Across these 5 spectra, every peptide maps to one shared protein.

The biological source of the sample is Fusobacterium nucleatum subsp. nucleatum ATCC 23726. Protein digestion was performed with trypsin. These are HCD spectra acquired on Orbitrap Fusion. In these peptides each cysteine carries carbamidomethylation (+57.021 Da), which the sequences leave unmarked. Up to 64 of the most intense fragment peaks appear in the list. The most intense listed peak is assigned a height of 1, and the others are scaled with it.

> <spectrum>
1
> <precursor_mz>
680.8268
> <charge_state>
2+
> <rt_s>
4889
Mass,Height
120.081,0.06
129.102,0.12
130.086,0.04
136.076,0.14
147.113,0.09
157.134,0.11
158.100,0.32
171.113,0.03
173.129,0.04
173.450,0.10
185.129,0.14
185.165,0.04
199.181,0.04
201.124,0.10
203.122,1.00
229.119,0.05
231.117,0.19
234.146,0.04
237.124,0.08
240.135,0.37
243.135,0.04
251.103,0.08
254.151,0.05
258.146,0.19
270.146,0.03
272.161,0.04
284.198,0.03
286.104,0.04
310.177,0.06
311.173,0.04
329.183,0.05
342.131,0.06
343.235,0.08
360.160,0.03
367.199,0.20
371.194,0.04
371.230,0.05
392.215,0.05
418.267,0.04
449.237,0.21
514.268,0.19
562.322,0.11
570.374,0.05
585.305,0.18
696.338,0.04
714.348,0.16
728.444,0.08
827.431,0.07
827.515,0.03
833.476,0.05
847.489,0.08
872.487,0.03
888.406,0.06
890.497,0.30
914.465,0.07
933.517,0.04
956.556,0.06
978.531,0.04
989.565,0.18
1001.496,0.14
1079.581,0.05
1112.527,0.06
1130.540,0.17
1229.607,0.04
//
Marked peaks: 147.113 = y1, 310.177 = y2, 367.199 = y3, 514.268 = y4, 585.305 = y5, 714.348 = y6, 827.431 = y7, 914.465 = y8, 1001.496 = y9, 1130.540 = y10, 1229.607 = y11, 231.117 = b2, 360.160 = b3, 129.102 = y1-18, 130.086 = y1-17, 696.338 = y6-18, 1112.527 = y10-18, 203.122 = a2, 173.129 = internal SL-28, 201.124 = internal SL, 229.119 = internal VE, 243.135 = internal LE, 120.081 = immonium F, 136.076 = immonium Y
Best candidate: MVESSLEAFGYK
P(correct): 0.99

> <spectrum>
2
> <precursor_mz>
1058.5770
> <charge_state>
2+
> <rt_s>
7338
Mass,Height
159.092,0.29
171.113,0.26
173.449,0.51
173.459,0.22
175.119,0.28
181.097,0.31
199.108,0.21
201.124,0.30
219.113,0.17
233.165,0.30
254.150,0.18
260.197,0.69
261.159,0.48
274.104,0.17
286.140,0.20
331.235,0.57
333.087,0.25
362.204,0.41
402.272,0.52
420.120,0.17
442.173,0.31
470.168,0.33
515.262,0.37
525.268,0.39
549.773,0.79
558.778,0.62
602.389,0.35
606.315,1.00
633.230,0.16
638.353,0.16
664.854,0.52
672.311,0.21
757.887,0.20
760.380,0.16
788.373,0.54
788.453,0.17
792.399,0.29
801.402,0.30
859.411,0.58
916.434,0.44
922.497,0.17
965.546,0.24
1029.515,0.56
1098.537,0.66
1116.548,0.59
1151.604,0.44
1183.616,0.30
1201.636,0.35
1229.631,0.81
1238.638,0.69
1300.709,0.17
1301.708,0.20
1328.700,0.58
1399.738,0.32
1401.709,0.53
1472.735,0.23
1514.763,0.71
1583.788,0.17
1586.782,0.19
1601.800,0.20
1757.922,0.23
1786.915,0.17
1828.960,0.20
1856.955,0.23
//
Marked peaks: 260.197 = y2, 331.235 = y3, 402.272 = y4, 602.389 = y6, 788.453 = y8, 788.373 = b7, 859.411 = b8, 916.434 = b9, 1029.515 = b10, 515.262 = b10^2+, 1116.548 = b11, 558.778 = b11^2+, 1229.631 = b12, 1328.700 = b13, 664.854 = b13^2+, 1399.738 = b14, 1514.763 = b15, 757.887 = b15^2+, 1601.800 = b16, 801.402 = b16^2+, 1856.955 = b19, 1098.537 = b11-18, 549.773 = b11-18^2+, 606.315 = b12-18^2+, 1583.788 = b16-18, 792.399 = b16-18^2+, 760.380 = a7, 1201.636 = a12, 1300.709 = a13, 1828.960 = a19, 171.113 = internal GI, 201.124 = internal LS, 274.104 = internal ADS, 286.140 = internal VAD, 1301.708 = a13 isotope
Best candidate: RTEACGIAGLSIVADSLAAIK
P(correct): 0.99
Likely also present: LFISANAYSGESGTIFSVVR/2 at m/z 1059.55, with 175.119 = y1, 261.159 = b2, 965.546 = y9, 1151.604 = y11, 1238.638 = y12, 1401.709 = y13, 1472.735 = y14, 1586.782 = y15

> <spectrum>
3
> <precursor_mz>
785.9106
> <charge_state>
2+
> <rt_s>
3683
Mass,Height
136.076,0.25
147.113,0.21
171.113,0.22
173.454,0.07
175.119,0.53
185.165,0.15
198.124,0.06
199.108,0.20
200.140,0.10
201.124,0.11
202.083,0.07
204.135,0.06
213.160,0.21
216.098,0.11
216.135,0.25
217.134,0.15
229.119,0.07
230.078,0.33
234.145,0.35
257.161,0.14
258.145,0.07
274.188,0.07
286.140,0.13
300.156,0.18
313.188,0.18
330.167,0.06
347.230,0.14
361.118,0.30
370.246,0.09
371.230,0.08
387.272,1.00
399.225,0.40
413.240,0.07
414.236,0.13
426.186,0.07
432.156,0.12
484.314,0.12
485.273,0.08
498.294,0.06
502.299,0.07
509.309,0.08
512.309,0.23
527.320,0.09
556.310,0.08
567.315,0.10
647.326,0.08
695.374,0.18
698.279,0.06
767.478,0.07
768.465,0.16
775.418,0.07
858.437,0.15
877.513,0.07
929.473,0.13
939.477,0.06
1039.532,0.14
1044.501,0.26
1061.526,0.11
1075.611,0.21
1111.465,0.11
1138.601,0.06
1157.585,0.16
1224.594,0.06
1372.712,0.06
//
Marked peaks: 147.113 = y1, 234.145 = y2, 347.230 = y3, 567.315 = y5, 695.374 = y7, 858.437 = y8, 929.473 = y9, 1044.501 = y10, 1157.585 = y11, 1372.712 = y13, 199.108 = b2, 286.140 = b3, 414.236 = b4, 527.320 = b5, 1061.526 = b11, 1224.594 = b12, 216.135 = y2-18, 509.309 = b5-18, 171.113 = a2, 258.145 = a3, 300.156 = internal IDA, 313.188 = internal PSK, 136.076 = immonium Y
Best candidate: TPSKIDAYGAGYISK
P(correct): 0.99
Likely also present: NDMAVTYKEELEK/2 at m/z 785.38, with 230.078 = b2, 361.118 = b3, 432.156 = b4, 647.326 = y5, 775.418 = y6, 1039.532 = y8, 1138.601 = y9

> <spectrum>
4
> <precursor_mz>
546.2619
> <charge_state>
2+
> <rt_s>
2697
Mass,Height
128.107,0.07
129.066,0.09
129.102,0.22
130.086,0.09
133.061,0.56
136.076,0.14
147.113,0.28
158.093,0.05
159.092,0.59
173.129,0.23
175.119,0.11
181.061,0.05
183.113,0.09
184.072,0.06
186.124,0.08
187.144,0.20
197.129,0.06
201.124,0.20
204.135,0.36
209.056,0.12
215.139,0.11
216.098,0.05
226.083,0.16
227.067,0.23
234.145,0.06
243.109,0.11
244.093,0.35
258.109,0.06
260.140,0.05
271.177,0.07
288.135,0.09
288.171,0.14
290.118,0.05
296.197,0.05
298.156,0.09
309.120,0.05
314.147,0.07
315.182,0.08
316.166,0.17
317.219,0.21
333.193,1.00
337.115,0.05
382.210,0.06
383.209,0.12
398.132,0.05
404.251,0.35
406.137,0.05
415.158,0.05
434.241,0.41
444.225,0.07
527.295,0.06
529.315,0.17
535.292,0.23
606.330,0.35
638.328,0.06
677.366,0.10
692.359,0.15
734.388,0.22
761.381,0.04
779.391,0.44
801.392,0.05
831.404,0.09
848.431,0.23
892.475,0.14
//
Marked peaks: 147.113 = y1, 204.135 = y2, 317.219 = y3, 404.251 = y4, 535.292 = y5, 606.330 = y6, 677.366 = y7, 734.388 = y8, 848.431 = y9, 244.093 = b2, 415.158 = b4, 129.102 = y1-18, 130.086 = y1-17, 186.124 = y2-18, 831.404 = y9-17, 226.083 = b2-18, 227.067 = b2-17, 398.132 = b4-17, 216.098 = a2, 243.109 = internal NGA, 290.118 = internal AMS, 314.147 = internal NGAA
Best candidate: DQNGAAMSLGK
P(correct): 0.99

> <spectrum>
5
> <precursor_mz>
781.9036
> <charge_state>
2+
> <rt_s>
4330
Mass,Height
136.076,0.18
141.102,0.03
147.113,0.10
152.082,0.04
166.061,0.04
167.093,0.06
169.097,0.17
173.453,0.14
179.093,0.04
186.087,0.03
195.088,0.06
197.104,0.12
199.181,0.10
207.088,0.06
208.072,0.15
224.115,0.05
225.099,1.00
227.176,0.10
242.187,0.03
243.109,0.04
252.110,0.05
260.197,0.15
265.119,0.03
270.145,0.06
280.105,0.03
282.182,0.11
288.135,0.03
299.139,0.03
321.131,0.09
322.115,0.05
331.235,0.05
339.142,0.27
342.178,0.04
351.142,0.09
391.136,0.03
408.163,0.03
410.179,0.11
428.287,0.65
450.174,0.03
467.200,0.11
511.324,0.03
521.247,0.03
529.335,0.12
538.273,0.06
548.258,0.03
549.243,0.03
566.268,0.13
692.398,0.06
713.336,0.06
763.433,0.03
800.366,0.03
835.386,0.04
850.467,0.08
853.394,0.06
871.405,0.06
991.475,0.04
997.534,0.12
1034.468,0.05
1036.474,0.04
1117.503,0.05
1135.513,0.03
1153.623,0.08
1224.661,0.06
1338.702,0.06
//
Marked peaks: 147.113 = y1, 260.197 = y2, 331.235 = y3, 428.287 = y4, 529.335 = y5, 692.398 = y6, 763.433 = y7, 850.467 = y8, 997.534 = y9, 1153.623 = y11, 1224.661 = y12, 1338.702 = y13, 225.099 = b2, 339.142 = b3, 410.179 = b4, 467.200 = b5, 566.268 = b6, 713.336 = b7, 800.366 = b8, 871.405 = b9, 1034.468 = b10, 1135.513 = b11, 242.187 = y2-18, 511.324 = y5-18, 207.088 = b2-18, 321.131 = b3-18, 322.115 = b3-17, 450.174 = b5-17, 548.258 = b6-18, 549.243 = b6-17, 853.394 = b9-18, 1117.503 = b11-18, 197.104 = a2, 538.273 = a6, 141.102 = internal PA-28, 169.097 = internal PA, 186.087 = internal NA, 224.115 = internal HN-28, 243.109 = internal NAG, 252.110 = internal HN, 265.119 = internal YT, 270.145 = internal TPA, 282.182 = internal PAI, 342.178 = internal NAGV, 136.076 = immonium Y
Best candidate: SHNAGVFSAYTPAIK
P(correct): 0.99

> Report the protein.
Formate acetyltransferase (pflB, D5RDZ7).

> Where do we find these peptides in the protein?
TPSKIDAYGAGYISK (69-83), MVESSLEAFGYK (109-120), SHNAGVFSAYTPAIK (135-149), DQNGAAMSLGK (256-266), RTEACGIAGLSIVADSLAAIK (509-529).

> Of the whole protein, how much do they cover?
They account for 74 of the protein's 743 residues (10%).